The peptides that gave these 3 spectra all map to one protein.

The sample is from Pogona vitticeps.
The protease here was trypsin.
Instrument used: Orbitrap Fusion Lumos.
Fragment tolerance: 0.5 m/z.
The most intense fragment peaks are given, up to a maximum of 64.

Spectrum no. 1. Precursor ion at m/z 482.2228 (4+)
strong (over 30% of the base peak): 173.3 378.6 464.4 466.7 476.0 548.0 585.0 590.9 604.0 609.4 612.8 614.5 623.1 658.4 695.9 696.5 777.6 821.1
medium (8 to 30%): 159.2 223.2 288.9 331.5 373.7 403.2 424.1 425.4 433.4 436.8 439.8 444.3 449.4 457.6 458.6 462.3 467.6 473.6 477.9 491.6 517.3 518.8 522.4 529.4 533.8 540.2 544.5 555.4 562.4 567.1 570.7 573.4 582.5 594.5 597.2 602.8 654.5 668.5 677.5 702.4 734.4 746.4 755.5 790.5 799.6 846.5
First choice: TKVDEEEYWHSSKC(cam)K (almost certain)
Matched peaks:
522.4,y4
609.4,y5
466.7,y7²⁺
612.8,y9²⁺
677.5,y10²⁺
799.6,y12²⁺
444.3,b4
573.4,b5
702.4,b6
590.9,b9²⁺
555.4,b5-H2O
746.4,y6 or b12²⁺
477.9,parent-H2O⁴⁺
159.2,immonium W

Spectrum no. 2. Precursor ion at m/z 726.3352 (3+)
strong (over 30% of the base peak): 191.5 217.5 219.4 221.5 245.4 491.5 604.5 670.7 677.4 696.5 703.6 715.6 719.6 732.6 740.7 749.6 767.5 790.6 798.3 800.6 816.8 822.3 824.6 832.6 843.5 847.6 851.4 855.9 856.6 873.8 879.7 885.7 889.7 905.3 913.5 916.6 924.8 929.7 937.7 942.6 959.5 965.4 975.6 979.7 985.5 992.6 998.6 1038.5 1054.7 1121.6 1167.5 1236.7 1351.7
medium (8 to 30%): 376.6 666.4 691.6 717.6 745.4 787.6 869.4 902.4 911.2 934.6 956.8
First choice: AFTFDDEDDELFQLKESK (almost certain)
Matched peaks:
491.5,y4
604.5,y5
732.6,y6
879.7,y7
992.6,y8
1121.6,y9
1236.7,y10
1351.7,y11
798.3,y13²⁺
855.9,y14²⁺
929.7,y15²⁺
787.6,b13²⁺

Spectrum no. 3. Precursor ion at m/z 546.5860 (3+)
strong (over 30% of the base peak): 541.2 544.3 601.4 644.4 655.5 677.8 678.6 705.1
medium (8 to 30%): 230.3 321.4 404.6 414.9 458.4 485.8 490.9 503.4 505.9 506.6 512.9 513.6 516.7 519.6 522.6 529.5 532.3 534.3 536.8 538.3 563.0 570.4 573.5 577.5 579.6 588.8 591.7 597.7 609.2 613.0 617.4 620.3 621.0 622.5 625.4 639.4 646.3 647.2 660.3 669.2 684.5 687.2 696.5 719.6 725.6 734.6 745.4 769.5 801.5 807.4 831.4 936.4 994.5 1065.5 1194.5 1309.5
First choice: TKVDEEEYWHSSK (almost certain)
Matched peaks:
321.4,y3
458.4,y4
644.4,y5
807.4,y6
404.6,y6²⁺
936.4,y7
1065.5,y8
1194.5,y9
1309.5,y10
655.5,y10²⁺
705.1,y11²⁺
230.3,b2
573.5,b5
831.4,b7
994.5,b8

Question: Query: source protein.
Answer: Spermatogenesis-defective protein 39 homolog (VIPAS39, A0A6J0TR49).

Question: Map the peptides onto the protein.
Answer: TKVDEEEYWHSSK (4-16), TKVDEEEYWHSSKCK (4-18), AFTFDDEDDELFQLKESK (19-36).

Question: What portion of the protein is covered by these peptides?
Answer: They cover 33 of 488 residues (7%).